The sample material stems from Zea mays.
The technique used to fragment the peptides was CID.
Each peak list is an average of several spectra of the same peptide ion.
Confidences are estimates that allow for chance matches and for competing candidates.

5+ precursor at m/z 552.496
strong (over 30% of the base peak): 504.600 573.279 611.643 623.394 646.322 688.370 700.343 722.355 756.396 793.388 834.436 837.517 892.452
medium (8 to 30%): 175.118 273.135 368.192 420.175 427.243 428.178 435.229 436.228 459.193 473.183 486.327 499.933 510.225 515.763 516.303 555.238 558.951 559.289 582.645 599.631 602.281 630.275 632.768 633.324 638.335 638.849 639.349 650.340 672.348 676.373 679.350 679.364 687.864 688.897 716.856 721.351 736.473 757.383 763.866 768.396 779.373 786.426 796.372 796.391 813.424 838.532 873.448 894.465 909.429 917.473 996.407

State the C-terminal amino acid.
R, that is, arginine.

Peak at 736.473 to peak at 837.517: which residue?
The spacing comes out at 101.044. That corresponds to threonine (T), residue mass 101.048.

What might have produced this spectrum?
VLKDDELLSAYHVEDGHTLHLVVR
How sure: 0.99

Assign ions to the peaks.
y1+ 175.12, internal SAYH 459.19, internal DDEL 473.18, y4+ 486.33, y13+++ 504.60, y9++ 516.30, y14+++ 558.95, y14+++ iso1 559.29, y16+++ 611.64, y5+ 623.39, y11++ 638.34, a6+ 672.35, y12-NH3++ 679.36, y12++ 687.86, b6+ 700.34, y6+ 736.47, y13++ 756.40, y20+++ 768.40, b7-NH3+ 796.39, b7+ 813.42, y7+ 837.52, y7+ iso1 838.53, y15++ 873.45

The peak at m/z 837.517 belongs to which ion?
At m/z 837.517 the ion is y7+, which denotes the last 7 residues (TLHLVVR), charge 1+.

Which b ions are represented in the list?
b6 and b7.